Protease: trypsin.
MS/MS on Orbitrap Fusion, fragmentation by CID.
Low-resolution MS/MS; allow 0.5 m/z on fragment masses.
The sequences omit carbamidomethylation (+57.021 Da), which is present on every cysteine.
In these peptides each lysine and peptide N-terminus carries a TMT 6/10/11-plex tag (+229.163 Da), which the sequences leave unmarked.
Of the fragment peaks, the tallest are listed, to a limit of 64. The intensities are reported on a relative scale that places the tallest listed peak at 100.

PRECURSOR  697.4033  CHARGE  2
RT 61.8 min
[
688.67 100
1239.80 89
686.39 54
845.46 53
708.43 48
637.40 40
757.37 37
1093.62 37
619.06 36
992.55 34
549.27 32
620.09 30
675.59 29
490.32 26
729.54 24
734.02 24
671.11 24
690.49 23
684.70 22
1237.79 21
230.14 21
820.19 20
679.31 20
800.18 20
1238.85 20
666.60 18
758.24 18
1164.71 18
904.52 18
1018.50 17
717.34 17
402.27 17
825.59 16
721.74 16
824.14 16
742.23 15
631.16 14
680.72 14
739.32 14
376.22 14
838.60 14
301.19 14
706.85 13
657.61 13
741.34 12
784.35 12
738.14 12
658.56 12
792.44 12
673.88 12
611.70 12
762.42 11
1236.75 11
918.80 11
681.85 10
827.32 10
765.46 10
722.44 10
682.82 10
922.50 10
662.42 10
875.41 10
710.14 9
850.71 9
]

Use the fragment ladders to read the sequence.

Given a precursor m/z of 697.4033 and a charge of 2+, the neutral mass equals 1392.792 Da.

y series | from C-terminus | start H2O + H+ (19.018):
y1 376.22: +357.20 = K(+229.16)
y2 490.32: +114.10 = N
y3 637.40: +147.08 = F
y4 708.43: +71.03 = A
y5 845.46: +137.03 = H
y6 992.55: +147.09 = F
y7 1093.62: +101.07 = T
From the last y ion to the whole peptide (MH+): 300.18 = A with the terminal +229.16

Starting from a proton (1.007), the b series reads from the N-terminus:
b1 301.19: +300.18 = A with the terminal +229.16
b2 402.27: +101.08 = T
b3 549.27: +147.00 = F
b4 686.39: +137.12 = H
b5 757.37: +70.98 = A
b6 904.52: +147.15 = F
b7 1018.50: +113.98 = N
Subtracting water and the last b ion from MH+: 357.29 = K(+229.16)

The match is ATFHAFNK (calculated mass 1392.792 Da).

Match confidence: very strong, 99%
Peak identities: 376.22 [y1] | 490.32 [y2] | 637.40 [y3] | 708.43 [y4] | 845.46 [y5] | 992.55 [y6] | 1093.62 [y7] | 301.19 [b1] | 402.27 [b2] | 549.27 [b3] | 686.39 [b4] | 757.37 [b5] | 904.52 [b6] | 1018.50 [b7] | 739.32 [b5-H2O] | 688.67 [parent-H2O++] | 758.24 [b5 13C]